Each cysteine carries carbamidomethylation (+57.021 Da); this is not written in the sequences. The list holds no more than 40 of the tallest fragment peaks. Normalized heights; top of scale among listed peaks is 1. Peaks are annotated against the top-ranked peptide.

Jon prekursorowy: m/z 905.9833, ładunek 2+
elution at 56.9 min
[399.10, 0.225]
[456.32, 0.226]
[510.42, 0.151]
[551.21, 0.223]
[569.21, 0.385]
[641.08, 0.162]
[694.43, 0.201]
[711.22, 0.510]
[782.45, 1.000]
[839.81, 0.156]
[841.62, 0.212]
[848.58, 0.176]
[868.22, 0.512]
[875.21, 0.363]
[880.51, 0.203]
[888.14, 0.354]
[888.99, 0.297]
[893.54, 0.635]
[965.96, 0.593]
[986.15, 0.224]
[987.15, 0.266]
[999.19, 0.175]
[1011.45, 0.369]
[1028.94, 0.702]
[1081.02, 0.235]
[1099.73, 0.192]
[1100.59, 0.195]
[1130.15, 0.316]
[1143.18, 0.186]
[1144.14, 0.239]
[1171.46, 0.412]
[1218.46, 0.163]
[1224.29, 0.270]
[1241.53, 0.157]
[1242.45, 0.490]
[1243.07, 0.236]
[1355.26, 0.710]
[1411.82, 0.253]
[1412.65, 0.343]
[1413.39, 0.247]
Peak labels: 399.10 (y4); 456.32 (y5); 551.21 (y6-H2O); 569.21 (y6); 711.22 (y8); 782.45 (y9); 1011.45 (b10-H2O); 1100.59 (b11); 1171.46 (b12); 1242.45 (b13); 1412.65 (b15)
Potential peptides:
  LTTETAIDALAAALGSVHG: 85%
  something unlisted: 15%
Modified residues: none; Monoisotopic mass: 1809.9472 Da; Mass error: +2.7 ppm; Bonds covered: 6 of 18; Neutral mass: 1809.952 Da; Specificity: one end was not made by the enzyme; Residues whose order the peaks leave open: L1-L10, S16-G19

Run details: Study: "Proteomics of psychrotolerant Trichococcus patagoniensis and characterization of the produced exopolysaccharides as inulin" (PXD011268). Source organism: Trichococcus patagoniensis. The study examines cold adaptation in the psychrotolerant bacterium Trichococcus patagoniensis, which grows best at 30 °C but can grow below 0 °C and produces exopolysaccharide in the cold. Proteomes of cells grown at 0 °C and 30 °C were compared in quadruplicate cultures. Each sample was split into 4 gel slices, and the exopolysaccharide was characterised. Experimental condition: strain: DSM 18806T; material: cells; treatment: growth at 0 °C; extract: French press lysate, in-gel tryptic digest; fraction: gel slice d. The proteins had been digested by trypsin. Note that the data were acquired on LTQ Orbitrap with CID fragmentation. Expect fragment mass errors of up to 0.5 m/z.